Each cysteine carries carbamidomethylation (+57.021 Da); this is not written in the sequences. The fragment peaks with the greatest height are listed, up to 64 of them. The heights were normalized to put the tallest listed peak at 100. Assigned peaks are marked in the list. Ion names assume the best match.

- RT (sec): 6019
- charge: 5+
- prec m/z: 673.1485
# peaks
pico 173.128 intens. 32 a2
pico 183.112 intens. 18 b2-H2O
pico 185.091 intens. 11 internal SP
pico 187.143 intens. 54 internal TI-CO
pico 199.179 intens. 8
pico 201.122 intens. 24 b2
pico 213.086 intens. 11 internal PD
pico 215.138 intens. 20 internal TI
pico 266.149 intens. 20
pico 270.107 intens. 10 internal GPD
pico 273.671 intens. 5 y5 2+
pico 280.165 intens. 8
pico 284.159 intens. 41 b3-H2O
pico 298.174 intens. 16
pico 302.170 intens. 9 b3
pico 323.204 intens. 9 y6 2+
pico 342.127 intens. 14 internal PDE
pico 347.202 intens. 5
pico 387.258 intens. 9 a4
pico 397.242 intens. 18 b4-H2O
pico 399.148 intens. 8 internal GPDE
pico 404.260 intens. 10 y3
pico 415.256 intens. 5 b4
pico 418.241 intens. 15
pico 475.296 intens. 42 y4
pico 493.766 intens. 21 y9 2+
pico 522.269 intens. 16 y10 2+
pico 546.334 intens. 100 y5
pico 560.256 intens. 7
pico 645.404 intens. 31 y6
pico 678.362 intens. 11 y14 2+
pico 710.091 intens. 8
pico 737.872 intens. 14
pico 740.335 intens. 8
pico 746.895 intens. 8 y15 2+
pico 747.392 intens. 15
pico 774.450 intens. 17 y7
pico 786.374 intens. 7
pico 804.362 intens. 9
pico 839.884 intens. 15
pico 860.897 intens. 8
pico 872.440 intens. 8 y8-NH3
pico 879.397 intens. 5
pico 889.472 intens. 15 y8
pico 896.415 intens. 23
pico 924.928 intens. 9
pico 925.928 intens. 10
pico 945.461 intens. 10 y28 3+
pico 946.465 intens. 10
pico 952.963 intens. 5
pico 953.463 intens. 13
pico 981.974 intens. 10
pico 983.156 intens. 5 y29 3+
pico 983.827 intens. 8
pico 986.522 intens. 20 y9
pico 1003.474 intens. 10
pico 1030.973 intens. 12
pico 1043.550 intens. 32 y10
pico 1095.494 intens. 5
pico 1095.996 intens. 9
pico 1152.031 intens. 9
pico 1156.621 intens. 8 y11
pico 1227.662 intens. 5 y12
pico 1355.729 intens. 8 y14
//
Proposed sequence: VTTIIGYGSPNKADTHDVHGAALGPDEVAATRK (0.50); or VTTLIGYGSPNKADTHDVHGAALGPDEVAATRK (0.50)
The I/L forms fit the peaks equally well.

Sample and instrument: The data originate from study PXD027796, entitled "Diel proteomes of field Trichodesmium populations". The sample: organism: Trichodesmium; material: colonies of mixed morphology; setting: open ocean surface, subtropical Atlantic; extract: SDS protein extract, tryptic digest. Enzymatic digestion was performed using trypsin. The experiment used Q Exactive HF as its mass spectrometer.